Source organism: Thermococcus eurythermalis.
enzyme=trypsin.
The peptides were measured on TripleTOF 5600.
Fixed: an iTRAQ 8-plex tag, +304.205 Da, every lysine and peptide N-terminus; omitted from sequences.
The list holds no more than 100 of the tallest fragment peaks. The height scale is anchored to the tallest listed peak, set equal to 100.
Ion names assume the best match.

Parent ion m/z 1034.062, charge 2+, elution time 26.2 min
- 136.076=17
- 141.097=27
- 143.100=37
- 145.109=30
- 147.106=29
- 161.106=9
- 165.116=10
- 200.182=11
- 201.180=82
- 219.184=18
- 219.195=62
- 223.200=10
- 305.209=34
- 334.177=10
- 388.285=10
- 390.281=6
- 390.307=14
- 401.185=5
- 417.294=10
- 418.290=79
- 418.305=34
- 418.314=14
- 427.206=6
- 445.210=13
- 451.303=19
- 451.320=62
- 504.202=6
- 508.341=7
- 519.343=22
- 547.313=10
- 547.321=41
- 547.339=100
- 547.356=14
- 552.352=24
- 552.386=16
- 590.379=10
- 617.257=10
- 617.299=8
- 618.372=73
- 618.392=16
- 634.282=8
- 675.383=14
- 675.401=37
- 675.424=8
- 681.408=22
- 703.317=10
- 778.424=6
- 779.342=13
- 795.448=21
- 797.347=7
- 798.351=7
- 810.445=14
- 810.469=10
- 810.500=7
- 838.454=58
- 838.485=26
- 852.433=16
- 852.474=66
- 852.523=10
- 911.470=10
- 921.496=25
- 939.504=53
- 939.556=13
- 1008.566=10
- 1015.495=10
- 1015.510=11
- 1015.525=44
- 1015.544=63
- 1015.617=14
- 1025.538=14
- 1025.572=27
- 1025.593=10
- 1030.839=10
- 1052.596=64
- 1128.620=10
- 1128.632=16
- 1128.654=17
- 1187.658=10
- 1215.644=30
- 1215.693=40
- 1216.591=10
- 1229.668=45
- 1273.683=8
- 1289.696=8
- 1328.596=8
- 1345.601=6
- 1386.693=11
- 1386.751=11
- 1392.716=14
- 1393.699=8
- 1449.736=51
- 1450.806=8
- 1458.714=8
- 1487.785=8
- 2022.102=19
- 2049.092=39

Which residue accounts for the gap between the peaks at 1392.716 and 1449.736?
A gap of 57.020 fits glycine (G), residue mass 57.021.

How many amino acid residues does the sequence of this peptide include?
The peptide has 13 residues.

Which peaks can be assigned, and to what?
y1 +K at 451.320, y3 +ET at 681.408, y4 +N at 795.448, y5 +G at 852.474, y6 +Y at 1015.544, y7 +L at 1128.620, y8 +T at 1229.668, y9 +Y at 1392.716, y10 +G at 1449.736, b1 +L at 418.290, b2 +E at 547.339, b3 +A at 618.372, b4 +G at 675.401, b5 +Y at 838.454, b6 +T at 939.504, b7 +L at 1052.596, b8 +Y at 1215.644, b10 +GN at 1386.693, y4-17 at 778.424, b6-18 at 921.496, a1 at 390.307, a2 at 519.343, a3 at 590.379, a5 at 810.469, a8 at 1187.658, p-17^2 at 1025.538, internal LYG at 334.177, imm. Y at 136.076, intact tag at 305.209

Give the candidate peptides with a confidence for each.
LEAGYTLYGNETK (confidence 99%)